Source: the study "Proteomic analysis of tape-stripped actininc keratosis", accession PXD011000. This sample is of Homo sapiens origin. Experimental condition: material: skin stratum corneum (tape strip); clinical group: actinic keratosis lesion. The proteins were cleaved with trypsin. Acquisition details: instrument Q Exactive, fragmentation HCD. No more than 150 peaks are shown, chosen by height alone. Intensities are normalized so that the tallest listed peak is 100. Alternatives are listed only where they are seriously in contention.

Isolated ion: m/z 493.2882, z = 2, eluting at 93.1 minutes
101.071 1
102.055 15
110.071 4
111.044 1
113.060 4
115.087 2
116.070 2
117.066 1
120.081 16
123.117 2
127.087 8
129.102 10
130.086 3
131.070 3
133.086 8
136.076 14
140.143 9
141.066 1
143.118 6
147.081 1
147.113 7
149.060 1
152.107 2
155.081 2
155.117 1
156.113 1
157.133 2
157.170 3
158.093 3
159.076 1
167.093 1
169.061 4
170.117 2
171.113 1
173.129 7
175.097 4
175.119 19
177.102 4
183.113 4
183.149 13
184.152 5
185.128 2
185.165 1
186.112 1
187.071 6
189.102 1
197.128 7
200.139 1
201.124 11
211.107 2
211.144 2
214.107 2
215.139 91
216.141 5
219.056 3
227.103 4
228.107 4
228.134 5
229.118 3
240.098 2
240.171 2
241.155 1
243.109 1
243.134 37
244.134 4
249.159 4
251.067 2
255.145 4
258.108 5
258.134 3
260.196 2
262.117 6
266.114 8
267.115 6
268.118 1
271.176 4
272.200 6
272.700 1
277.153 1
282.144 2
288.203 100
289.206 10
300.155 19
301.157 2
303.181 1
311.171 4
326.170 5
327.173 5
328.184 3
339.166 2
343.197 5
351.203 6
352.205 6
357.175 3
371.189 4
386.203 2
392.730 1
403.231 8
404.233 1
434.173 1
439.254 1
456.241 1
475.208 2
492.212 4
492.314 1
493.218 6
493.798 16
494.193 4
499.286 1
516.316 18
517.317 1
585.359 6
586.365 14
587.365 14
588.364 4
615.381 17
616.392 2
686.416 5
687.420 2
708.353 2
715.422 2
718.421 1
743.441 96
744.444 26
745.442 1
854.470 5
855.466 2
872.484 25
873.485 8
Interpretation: LEGAVLDIR, firm, 99%
Modifications: none | Molecular formula: C43H76N12O14 | Calculated monoisotopic mass: 984.5604 Da | Bond coverage: 8 of 8 | From protein: Glutathione S-transferase class-mu 26 kDa isozyme (P08515) | Observed mass: 984.562 Da | Specificity: one end was not made by the enzyme
Peak identities: 102.055 is imm E | 143.118 is int(AV-CO) | 158.093 is y1-NH3 | 159.076 is int(EG-CO) | 169.061 is int(EG-H2O) | 171.113 is int(AV) | 175.119 is y1 | 187.071 is int(EG) | 201.124 is int(LD-CO) | 215.139 is a2 | 216.141 is a2 isotope | 228.134 is int(GAV) | 229.118 is int(LD) | 240.098 is int(EGA-H2O) | 243.134 is b2 | 244.134 is b2 isotope | 258.108 is int(EGA) | 271.176 is y2-NH3 | 282.144 is b3-H2O | 288.203 is y2 | 289.206 is y2 isotope | 300.155 is b3 | 301.157 is b3 isotope | 343.197 is a4 | 357.175 is int(EGAV) | 371.189 is b4 | 386.203 is y3-NH3 | 403.231 is y3 | 404.233 is y3 isotope | 499.286 is y4-NH3 | 516.316 is y4 | 517.317 is y4 isotope | 615.381 is y5 | 686.416 is y6 | 687.420 is y6 isotope | 743.441 is y7 | 744.444 is y7 isotope | 745.442 is y7 2nd isotope | 854.470 is y8-H2O | 855.466 is y8-H2O isotope | 872.484 is y8 | 873.485 is y8 isotope